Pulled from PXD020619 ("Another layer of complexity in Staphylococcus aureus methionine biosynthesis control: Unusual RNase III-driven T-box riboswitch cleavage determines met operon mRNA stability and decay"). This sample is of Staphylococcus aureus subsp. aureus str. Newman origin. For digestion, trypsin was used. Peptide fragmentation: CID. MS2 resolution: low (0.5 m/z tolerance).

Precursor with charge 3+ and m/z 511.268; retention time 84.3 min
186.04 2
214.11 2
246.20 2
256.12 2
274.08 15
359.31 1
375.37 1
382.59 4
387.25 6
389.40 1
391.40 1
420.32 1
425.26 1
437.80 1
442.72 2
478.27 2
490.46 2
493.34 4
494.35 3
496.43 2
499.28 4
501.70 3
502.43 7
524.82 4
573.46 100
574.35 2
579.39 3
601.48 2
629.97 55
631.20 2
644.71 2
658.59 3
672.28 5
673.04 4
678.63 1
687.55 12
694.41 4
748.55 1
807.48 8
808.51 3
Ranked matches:
- [Carbamidomethyl]-TDLPSFRPGDTLR, probability 80%
Measured neutral mass: 1530.782 Da
Peak identities: b2-H2O at 256.12 | b2 at 274.08 | b3 at 387.25 | y9^2+ at 524.82 | y10^2+ at 573.46 | y11^2+ at 629.97 | y6 at 658.59 | y12^2+ at 687.55